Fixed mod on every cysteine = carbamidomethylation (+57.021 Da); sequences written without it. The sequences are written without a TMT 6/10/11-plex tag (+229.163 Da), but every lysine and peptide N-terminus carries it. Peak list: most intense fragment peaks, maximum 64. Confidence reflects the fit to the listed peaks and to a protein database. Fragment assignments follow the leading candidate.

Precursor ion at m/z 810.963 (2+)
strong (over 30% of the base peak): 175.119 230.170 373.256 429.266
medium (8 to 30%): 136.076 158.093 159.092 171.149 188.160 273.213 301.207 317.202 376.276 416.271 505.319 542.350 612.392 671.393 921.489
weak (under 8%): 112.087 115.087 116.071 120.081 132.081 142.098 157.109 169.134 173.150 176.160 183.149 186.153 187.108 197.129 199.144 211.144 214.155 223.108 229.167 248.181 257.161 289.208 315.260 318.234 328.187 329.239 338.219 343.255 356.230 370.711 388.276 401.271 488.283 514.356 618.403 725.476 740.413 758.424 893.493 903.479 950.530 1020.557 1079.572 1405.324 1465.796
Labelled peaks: 175.119 [y1 +R], 373.256 [y3 +VV], 488.283 [y4 +D], 950.530 [y8], 1079.572 [y9 +E], 301.207 [b1 +A], 429.266 [b2 +Q], 542.350 [b3 +I], 671.393 [b4 +E], 758.424 [b5 +S], 921.489 [b6 +Y], 1020.557 [b7 +V], 157.109 [y1-H2O], 158.093 [y1-NH3], 257.161 [y2-NH3], 356.230 [y3-NH3], 740.413 [b5-H2O], 903.479 [b6-H2O], 273.213 [a1], 401.271 [a2], 514.356 [a3], 893.493 [a6], 171.149 [internal-VV-CO], 199.144 [internal-VV], 328.187 [internal-VLD], 112.087 [immonium R-NH3], 136.076 [immonium Y], 230.170 [cleaved tag]
Potential peptides:
1. AQIESYVLDVVR (prob. 0.99)
Theoretical neutral mass: 1619.9086 Da; Bonds covered: 10 of 11; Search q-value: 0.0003; Order not fixed by the main ion series: none

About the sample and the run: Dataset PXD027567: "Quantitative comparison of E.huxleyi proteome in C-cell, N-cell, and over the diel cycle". Sample source (organism): Emiliania huxleyi. Digestion of the proteins employed trypsin. The spectra come from Q Exactive HF, and fragmentation was by HCD.